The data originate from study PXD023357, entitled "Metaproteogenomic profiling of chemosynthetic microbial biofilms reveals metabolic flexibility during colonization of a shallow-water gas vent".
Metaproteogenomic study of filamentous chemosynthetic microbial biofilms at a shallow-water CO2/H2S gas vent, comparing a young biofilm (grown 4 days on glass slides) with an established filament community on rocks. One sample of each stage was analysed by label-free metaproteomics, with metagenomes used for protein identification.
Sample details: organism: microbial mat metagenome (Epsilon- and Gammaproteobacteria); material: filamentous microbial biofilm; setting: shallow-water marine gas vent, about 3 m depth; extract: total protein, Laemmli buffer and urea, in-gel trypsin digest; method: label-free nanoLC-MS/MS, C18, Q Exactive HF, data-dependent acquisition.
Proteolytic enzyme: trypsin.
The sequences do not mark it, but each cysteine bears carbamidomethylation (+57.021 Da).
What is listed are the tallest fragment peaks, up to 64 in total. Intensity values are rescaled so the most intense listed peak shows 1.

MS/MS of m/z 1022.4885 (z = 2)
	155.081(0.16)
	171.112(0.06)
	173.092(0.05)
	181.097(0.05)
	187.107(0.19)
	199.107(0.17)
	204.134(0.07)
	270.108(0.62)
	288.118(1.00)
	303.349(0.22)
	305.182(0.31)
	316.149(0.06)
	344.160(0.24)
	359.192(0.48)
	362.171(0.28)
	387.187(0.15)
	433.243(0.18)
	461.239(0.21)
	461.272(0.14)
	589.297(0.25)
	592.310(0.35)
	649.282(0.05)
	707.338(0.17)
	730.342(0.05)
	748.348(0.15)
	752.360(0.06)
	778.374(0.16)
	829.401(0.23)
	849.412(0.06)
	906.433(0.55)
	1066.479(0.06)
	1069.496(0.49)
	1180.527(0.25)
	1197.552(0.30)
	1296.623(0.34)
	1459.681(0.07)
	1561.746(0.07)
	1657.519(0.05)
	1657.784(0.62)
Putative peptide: ATDVPTYVQYGAADMGVTGK
ID confidence: secure
Calculated monoisotopic mass: 2042.9619 Da | Mass error: +0.3 ppm | Bonds covered: 15 of 19 | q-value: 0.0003 | Residues the ladder does not order: A1-T2, P5-T6, G16-V17, G19-K20
Assignments: b2-H2O = 155.081, int PT-CO = 171.112, b2 = 173.092, int PT-H2O = 181.097, y2-NH3 = 187.107, int PT = 199.107, y2 = 204.134, b3-H2O = 270.108, b3 = 288.118, y3 = 305.182, int TDV = 316.149, int PTY-H2O = 344.160, a4 = 359.192, int PTY = 362.171, b4 = 387.187, int VPTY = 461.239, y5 = 461.272, int PTYVQ = 589.297, y6 = 592.310, y7 = 707.338, y14²⁺ = 730.342, b7 = 748.348, int PTYVQY = 752.360, y8 = 778.374, y16²⁺ = 829.401, y9 = 849.412, y10 = 906.433, y11 = 1069.496, y12-NH3 = 1180.527, y12 = 1197.552, y13 = 1296.623, y14 = 1459.681, y16 = 1657.784